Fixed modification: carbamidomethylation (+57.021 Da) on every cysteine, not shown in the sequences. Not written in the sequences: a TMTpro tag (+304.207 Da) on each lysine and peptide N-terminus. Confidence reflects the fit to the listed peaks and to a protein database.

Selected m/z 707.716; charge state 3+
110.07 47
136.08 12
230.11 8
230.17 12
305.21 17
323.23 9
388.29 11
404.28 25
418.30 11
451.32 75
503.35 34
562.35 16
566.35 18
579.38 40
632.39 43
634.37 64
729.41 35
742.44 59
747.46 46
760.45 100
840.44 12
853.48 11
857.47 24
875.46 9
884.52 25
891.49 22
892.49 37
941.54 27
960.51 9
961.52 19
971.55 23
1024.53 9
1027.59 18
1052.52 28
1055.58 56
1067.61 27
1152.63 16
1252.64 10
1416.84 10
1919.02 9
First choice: VVEQMCVTQYQK, 99%
Calculated mass: 2120.1255 Da; Bond coverage: 9 of 11; Protein: Major prion protein (Prnp, P13852); Order not shown by the fragments: C6-V7, T8-Q9
What each peak is: 760.45 = b4, 451.32 = y1, 742.44 = y3, 632.39 = b3, 579.38 = y2, 503.35 = b2, 404.28 = b1, 971.55 = y5, 891.49 = b5, 305.21 = tag ion, 562.35 = y2-NH3, 136.08 = immonium Y, 853.48 = y4-NH3, 230.11 = internal TQ

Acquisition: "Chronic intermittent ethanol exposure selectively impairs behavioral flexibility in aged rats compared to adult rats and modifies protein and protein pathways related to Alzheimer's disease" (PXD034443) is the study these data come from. The sample comes from Rattus norvegicus. Sample conditions: material: hippocampus; time: young adult (8 weeks old at start); tmt mix: ethanol gavage and water gavage rats; fraction: 7. Protein cleavage by trypsin. Acquired on Q Exactive HF.